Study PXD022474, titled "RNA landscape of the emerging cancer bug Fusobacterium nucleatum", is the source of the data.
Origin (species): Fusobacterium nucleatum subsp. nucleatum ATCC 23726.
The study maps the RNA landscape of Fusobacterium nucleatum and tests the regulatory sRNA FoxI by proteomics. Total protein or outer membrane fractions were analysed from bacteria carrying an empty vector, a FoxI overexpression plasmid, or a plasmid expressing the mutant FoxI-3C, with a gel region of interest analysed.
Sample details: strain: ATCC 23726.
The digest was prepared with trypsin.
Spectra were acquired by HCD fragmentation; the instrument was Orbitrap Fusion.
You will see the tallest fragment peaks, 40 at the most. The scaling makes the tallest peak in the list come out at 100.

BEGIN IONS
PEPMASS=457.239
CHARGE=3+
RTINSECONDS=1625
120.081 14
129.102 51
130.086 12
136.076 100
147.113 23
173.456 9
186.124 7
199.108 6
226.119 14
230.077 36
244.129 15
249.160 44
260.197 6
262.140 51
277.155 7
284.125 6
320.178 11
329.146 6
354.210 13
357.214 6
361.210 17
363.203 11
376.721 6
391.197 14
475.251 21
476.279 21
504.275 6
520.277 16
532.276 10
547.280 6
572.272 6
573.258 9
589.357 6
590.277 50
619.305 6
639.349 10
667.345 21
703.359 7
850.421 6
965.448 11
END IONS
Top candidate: YIKDFIDNVDK
Probability correct: 99%
Could also be: none
Modified residues: none
Formula: C63H96N14O20
Intensity explained: 77%
Species: Fusobacterium nucleatum
Observed mass: 1368.695 Da
Order not shown by the fragments: Y1-I2, K3-D4
Explained peaks: 120.081 is imm(F), 129.102 is y1-18, 130.086 is y1-17, 136.076 is imm(Y), 147.113 is y1, 230.077 is DN internal, 244.129 is y2-18, 249.160 is a2, 262.140 is y2, 277.155 is b2, 329.146 is DNV internal, 357.214 is IKD internal, 361.210 is y3, 391.197 is KDF internal, 475.251 is y4, 520.277 is b4, 547.280 is y9^2+, 572.272 is y5-18, 590.277 is y5, 639.349 is a5, 667.345 is b5, 703.359 is y6